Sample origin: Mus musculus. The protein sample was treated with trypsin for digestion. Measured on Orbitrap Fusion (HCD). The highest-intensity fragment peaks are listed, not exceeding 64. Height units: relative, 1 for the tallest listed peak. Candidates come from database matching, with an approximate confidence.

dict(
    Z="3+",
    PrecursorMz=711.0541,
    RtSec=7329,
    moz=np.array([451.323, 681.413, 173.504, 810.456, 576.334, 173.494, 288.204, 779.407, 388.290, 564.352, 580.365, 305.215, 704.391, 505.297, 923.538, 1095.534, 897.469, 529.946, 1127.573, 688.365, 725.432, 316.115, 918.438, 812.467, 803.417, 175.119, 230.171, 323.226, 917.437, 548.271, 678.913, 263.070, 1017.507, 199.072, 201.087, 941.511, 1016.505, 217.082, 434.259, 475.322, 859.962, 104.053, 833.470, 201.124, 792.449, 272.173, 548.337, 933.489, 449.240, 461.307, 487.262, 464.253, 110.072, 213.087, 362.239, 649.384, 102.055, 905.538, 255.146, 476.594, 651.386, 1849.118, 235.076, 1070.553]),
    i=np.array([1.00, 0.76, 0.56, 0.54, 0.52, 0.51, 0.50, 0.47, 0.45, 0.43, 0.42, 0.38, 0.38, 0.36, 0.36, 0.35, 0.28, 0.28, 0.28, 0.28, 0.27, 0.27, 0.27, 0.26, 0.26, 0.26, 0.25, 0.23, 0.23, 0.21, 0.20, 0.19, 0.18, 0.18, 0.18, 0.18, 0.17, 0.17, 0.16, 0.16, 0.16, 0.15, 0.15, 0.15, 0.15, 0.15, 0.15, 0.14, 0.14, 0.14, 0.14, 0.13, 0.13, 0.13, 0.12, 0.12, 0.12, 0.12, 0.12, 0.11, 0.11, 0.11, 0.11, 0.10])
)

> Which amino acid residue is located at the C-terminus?
Lysine, i.e. K.

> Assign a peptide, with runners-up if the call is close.
MK(tmtpro)SEAEDILETEK(tmtpro) (firm)

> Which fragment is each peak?
451.32 → y1
681.41 → y3
810.46 → y4
576.33 → y7^2+
564.35 → b2
580.37 → y2
305.22 → tag ion
923.54 → y5
1095.53 → b7
316.12 → int(AED)
548.27 → b7^2+
104.05 → imm. M
792.45 → y4-H2O
649.38 → int(K(tmtpro)SE)
102.06 → imm. E
905.54 → y5-H2O
651.39 → b3

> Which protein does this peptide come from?
Plasminogen receptor (KT) (Plgrkt, Q9D3P8), residues 106 to 118.